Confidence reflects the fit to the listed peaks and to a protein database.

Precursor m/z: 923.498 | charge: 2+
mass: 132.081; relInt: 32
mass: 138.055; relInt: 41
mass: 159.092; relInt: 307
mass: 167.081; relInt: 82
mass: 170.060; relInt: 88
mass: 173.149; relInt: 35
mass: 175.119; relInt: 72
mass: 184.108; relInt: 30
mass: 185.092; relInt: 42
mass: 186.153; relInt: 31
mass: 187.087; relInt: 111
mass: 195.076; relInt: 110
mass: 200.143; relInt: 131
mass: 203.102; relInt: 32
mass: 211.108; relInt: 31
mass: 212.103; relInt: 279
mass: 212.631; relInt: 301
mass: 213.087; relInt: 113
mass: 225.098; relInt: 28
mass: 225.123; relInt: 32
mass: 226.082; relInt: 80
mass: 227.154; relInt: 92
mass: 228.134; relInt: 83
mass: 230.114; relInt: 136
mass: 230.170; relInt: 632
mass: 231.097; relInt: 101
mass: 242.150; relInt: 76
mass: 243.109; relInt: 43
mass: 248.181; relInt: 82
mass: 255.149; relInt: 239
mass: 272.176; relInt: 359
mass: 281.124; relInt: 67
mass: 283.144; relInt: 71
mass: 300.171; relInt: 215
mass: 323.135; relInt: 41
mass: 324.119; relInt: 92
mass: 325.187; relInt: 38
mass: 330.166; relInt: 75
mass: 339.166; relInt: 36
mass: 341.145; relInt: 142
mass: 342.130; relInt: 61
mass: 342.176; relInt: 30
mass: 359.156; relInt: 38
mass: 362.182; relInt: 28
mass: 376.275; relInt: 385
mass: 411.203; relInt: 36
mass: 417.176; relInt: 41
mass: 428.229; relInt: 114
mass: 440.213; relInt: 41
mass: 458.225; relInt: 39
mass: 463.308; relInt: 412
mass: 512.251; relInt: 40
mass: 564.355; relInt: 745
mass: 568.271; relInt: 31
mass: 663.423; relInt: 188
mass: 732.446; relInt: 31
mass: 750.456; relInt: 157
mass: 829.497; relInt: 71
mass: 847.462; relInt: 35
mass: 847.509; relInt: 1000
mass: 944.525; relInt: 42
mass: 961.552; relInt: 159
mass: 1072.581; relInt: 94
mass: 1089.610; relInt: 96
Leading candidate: WLQTEVQNPSVTSK[TMT6plex] (prob. 99%)
Modifications: a TMT 6/10/11-plex tag on K14 | Chemical formula: C79[13C]4H133N20[15N]O26 | Calculated mass: 1844.9835 Da | Matched intensity: 75% | Bonds covered: 10 of 13 | Source protein: Bifunctional epoxide hydrolase 2 (Ephx2, P34914) | Observed mass: 1844.981 Da | Order not fixed by the main ion series: W1-L2, T4-V6
Peak labels: y1 (376.275) | y2 (463.308) | y3 (564.355) | y4 (663.423) | y5 (750.456) | y6 (847.509) | y7 (961.552) | y8 (1089.610) | b2 (300.171) | b3 (428.229) | y5-H2O (732.446) | y6-H2O (829.497) | y7-NH3 (944.525) | y8-NH3 (1072.581) | b3-NH3 (411.203) | b4-NH3 (512.251) | a2 (272.176) | int PS-H2O (167.081) | int NP-CO (184.108) | int PS (185.092) | int TE-CO (203.102) | int NP (212.103) | int TE-H2O (213.087) | int VQ (228.134) | int QT (230.114) | int TE (231.097) | int LQ (242.150) | int QN (243.109) | int TEV (330.166) | int QTE-H2O (341.145) | int VQN (342.176) | int QTE (359.156) | int QTEV (458.225) | W immonium (159.092) | cleaved tag (230.170)

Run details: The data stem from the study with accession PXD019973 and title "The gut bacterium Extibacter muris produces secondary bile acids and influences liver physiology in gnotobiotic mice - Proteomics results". The material is from Mus musculus. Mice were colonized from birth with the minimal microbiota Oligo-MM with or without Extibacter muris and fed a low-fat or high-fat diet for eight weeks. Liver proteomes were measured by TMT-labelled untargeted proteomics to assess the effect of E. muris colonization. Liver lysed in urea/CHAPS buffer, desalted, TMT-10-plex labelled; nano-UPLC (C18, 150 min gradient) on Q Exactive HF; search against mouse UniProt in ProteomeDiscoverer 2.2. The sample: material: liver. The digest was prepared with trypsin. Source instrument: Q Exactive HF.